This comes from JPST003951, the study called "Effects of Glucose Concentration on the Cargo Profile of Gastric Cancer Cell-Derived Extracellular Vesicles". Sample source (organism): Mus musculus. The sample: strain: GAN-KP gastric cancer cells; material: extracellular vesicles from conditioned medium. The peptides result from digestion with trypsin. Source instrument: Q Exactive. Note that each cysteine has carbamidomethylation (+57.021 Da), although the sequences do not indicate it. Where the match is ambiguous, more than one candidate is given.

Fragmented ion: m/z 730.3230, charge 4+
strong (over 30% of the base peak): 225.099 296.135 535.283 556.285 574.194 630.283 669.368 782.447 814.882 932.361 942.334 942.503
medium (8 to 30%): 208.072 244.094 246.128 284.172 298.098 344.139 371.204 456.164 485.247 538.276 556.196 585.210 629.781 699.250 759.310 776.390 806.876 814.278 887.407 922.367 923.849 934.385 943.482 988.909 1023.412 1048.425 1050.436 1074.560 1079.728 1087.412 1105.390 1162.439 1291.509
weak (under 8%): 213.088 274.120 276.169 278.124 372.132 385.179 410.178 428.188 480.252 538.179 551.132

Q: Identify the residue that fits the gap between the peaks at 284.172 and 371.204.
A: Observed difference: 87.032. Matching residue: serine (S). Residue mass: 87.032.

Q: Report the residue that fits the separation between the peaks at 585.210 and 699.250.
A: The gap comes to 114.040. The residue that fits is asparagine (N), residue mass 114.043.

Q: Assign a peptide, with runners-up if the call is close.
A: SHACENDQYGKPGGCSDICLLANSHK (confidence 99%)

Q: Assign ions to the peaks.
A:
m/z 284.172: y(2)
m/z 371.204: y(3)
m/z 485.247: y(4)
m/z 556.285: y(5)
m/z 669.368: y(6)
m/z 782.447: y(7)
m/z 814.882: y(15)++
m/z 225.099: b(2)
m/z 296.135: b(3)
m/z 456.164: b(4)
m/z 585.210: b(5)
m/z 699.250: b(6)
m/z 814.278: b(7)
m/z 942.334: b(8)
m/z 1105.390: b(9)
m/z 1162.439: b(10)
m/z 932.361: b(17)++
m/z 988.909: b(18)++
m/z 538.276: y(5)-H2O
m/z 278.124: b(3)-H2O
m/z 923.849: b(17)-NH3++
m/z 244.094: internal EN
m/z 246.128: internal IC-CO
m/z 274.120: internal IC
m/z 372.132: internal PGGC
m/z 410.178: internal ANSH
m/z 574.194: internal PGGCSD